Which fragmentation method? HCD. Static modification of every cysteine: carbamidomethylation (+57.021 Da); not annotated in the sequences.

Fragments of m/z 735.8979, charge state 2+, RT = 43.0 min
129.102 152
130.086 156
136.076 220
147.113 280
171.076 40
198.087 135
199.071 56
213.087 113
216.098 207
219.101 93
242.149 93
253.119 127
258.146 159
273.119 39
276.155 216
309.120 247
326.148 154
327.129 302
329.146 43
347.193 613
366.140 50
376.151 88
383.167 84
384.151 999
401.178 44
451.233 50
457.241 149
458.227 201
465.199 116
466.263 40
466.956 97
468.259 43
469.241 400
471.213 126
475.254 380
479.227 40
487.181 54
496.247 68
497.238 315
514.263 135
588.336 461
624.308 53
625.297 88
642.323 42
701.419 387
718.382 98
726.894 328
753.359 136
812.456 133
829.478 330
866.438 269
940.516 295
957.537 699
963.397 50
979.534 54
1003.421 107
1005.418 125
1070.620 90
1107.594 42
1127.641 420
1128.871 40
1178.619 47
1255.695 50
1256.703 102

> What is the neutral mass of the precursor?
Mass (neutral) 1469.781 Da, computed as (m/z − 1.00728) × 2.

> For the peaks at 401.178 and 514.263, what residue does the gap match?
The gap equals 113.085 and corresponds to leucine or isoleucine (L/I), which has a residue mass of 113.084.

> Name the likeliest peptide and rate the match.
QSQGIQQLLQAEK - almost certain

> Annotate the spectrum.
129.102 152 y1-H2O
130.086 156 y1-NH3
136.076 220 unassigned
147.113 280 y1
171.076 40 unassigned
198.087 135 b2-H2O
199.071 56 b2-NH3
213.087 113 unassigned
216.098 207 b2
219.101 93 unassigned
242.149 93 int. IQ
253.119 127 unassigned
258.146 159 y2-H2O
273.119 39 int. SQG
276.155 216 y2
309.120 247 unassigned
326.148 154 b3-H2O
327.129 302 b3-NH3
329.146 43 int. QAE
347.193 613 y3
366.140 50 unassigned
376.151 88 unassigned
383.167 84 b4-H2O
384.151 999 b4-NH3
401.178 44 b4
451.233 50 unassigned
457.241 149 y4-H2O
458.227 201 y4-NH3
465.199 116 unassigned
466.263 40 unassigned
466.956 97 unassigned
468.259 43 unassigned
469.241 400 unassigned
471.213 126 unassigned
475.254 380 y4
479.227 40 unassigned
487.181 54 unassigned
496.247 68 b5-H2O
497.238 315 b5-NH3
514.263 135 b5
588.336 461 y5
624.308 53 b6-H2O
625.297 88 b6-NH3
642.323 42 b6
701.419 387 y6
718.382 98 unassigned
726.894 328 precursor-H2O^2+
753.359 136 b7-NH3
812.456 133 y7-NH3
829.478 330 y7
866.438 269 b8-NH3
940.516 295 y8-NH3
957.537 699 y8
963.397 50 unassigned
979.534 54 unassigned
1003.421 107 unassigned
1005.418 125 unassigned
1070.620 90 y9
1107.594 42 unassigned
1127.641 420 y10
1128.871 40 unassigned
1178.619 47 b11-NH3
1255.695 50 y11
1256.703 102 unassigned

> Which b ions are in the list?
b2, b4, b5 and b6.

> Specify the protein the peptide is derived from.
V-type proton ATPase subunit G 1 (ATP6V1G1, O75348), residues 4 to 16 (shared; other genes: 1).